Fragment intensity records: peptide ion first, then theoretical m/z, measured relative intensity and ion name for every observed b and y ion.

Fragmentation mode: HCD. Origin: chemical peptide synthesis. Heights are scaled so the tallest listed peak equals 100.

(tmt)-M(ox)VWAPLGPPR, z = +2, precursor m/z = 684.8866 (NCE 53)
175.119 100 y1
272.172 26 y2
369.224 43 y3
377.206 48 b1
426.246 57 y4
476.274 26 b2
539.330 10 y5
636.383 60 y6
662.353 21 b3
707.420 29 y7
733.390 17 b4
893.499 17 y8
992.568 19 y9

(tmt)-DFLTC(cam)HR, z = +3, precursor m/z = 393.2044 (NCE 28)
156.593 4 y2++
175.119 18 y1
236.608 10 y3++
287.132 17 y4++
312.178 21 y2
343.674 2 y5++
345.197 31 b1
417.208 2 y6++
472.209 53 y3
492.266 100 b2
502.247 1 b6++
573.256 56 y4
605.350 31 b3
686.340 1 y5
706.397 4 b4

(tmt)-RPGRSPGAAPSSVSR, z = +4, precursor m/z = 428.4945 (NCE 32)
175.119 17 y1
181.113 1 y3++
193.639 8 b1++
232.820 3 b4+++
261.831 2 b5+++
262.151 16 y2
313.189 11 b7+++
316.672 62 y6++
336.868 22 b8+++
348.727 1 b4++
352.190 2 y7++
360.547 44 b9+++
361.219 21 y3
386.271 5 b1
392.243 2 b5++
392.898 15 b10+++
421.909 15 b11+++
448.251 55 y4
450.919 10 b12+++
469.280 10 b7++
483.942 1 b13+++
504.799 55 b8++
512.953 2 b14+++
535.283 100 y5
540.317 80 b9++
588.844 1 b10++
632.336 76 y6
663.350 10 y14++
675.876 12 b12++
703.373 5 y7
725.410 1 b13++
774.410 2 y8
831.432 1 y9
928.485 3 y10

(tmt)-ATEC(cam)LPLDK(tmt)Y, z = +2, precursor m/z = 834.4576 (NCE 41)
301.207 33 b1
402.255 21 b2
531.298 53 b3
539.339 81 y2
654.366 17 y3
691.328 100 b4
743.921 2 b9++
767.450 5 y4
804.412 41 b5
864.503 65 y5
901.465 6 b6
977.587 8 y6
1014.549 5 b7
1129.576 19 b8
1137.618 5 y7
1266.660 2 y8
1367.708 3 y9

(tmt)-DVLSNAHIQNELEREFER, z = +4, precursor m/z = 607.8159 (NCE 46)
175.119 70 y1
226.119 7 y3++
304.162 8 y2
345.197 73 b1
368.690 10 y5++
433.212 3 y6++
444.266 100 b2
451.230 18 y3
483.764 13 b7++
489.754 11 y7++
533.934 3 y12+++
554.275 3 y8++
557.350 56 b3
580.273 15 y4
611.297 8 y9++
644.382 43 b4
675.326 15 y10++
731.868 24 y11++
758.425 54 b5
800.397 7 y12++
829.462 35 b6

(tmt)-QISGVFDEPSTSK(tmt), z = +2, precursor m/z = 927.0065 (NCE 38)
358.229 100 b1
376.276 25 y1
463.308 22 y2
471.313 35 b2
558.345 20 b3
564.355 13 y3
615.366 28 b4
651.387 5 y4
714.435 22 b5
748.440 58 y5
861.503 7 b6
877.483 22 y6
976.530 29 b7
992.510 8 y7
1105.573 12 b8
1139.578 10 y8
1238.647 2 y9
1295.668 4 y10
1382.700 6 y11
1495.784 3 y12

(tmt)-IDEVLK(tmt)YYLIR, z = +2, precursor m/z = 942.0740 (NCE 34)
175.119 71 y1
343.254 62 b1
458.281 84 b2
564.350 12 y4
578.871 15 b6++
587.324 38 b3
648.916 13 y8++
686.392 24 b4
713.437 100 y9++
727.414 14 y5
741.934 23 b8++
798.476 55 b9++
799.476 14 b5
855.018 51 b10++
1084.672 17 y6
1425.867 26 y9

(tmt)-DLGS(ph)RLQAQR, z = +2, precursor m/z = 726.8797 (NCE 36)
175.119 99 y1
303.178 11 y2
345.197 100 b1
374.215 18 y3
458.281 18 b2
502.273 14 y4
515.303 34 b3
615.357 33 y5
771.458 5 y6

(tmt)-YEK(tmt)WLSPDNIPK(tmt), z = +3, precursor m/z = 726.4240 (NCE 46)
237.168 1 y2++
376.276 25 y1
393.234 12 b1
440.271 13 b3++
473.328 100 y2
522.276 22 b2
533.310 13 b4++
586.413 3 y3
589.852 9 b5++
633.368 7 b6++
700.456 4 y4
739.408 8 b8++
796.430 4 b9++
815.482 1 y5
879.534 12 b3
912.535 4 y6
999.567 2 y7
1065.613 7 b4
1112.651 1 y8
1178.697 3 b5
1265.729 1 b6

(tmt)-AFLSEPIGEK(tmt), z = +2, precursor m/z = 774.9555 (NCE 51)
301.207 100 b1
376.276 13 y1
448.276 59 b2
505.318 3 y2
561.360 20 b3
562.340 12 y3
648.392 9 b4
675.424 2 y4
772.477 3 y5
777.434 2 b5

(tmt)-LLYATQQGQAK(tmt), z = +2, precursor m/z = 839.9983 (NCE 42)
343.254 100 b1
376.276 36 y1
447.313 25 y2
456.338 67 b2
575.371 6 y3
619.402 36 b3
632.393 19 y4
690.439 20 b4
760.451 7 y5
791.486 7 b5
888.510 3 y6
919.545 4 b6
989.558 4 y7
1047.604 3 b7
1060.595 3 y8
1104.625 2 b8
1223.658 2 y9
1336.742 1 y10

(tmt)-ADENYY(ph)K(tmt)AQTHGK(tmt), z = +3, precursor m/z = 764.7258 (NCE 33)
285.682 11 y3++
301.207 23 b1
336.206 7 y4++
376.276 16 y1
400.235 4 y5++
416.234 100 b2
433.297 73 y2
435.753 6 y6++
545.277 27 b3
570.356 49 y3
614.382 15 y7++
659.320 19 b4
671.404 42 y4
711.839 36 b7++
735.897 14 y8++
747.358 40 b8++
799.462 17 y5
811.387 55 b9++
817.429 18 y9++
822.383 10 b5
861.911 14 b10++
870.500 13 y6
874.450 22 y10++
938.972 31 y11++
996.485 11 y12++

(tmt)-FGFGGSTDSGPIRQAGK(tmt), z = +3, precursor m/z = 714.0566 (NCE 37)
376.276 5 y1
377.239 13 b1
433.297 13 y2
434.260 8 b2
504.334 13 y3
528.330 3 y8++
571.846 100 y9++
581.328 8 b3
632.393 13 y4
638.350 3 b4
695.371 3 b5
754.888 3 b13++
780.421 8 y14++
782.403 3 b6
853.955 3 y15++
882.466 13 y16++
883.451 8 b7
998.478 23 b8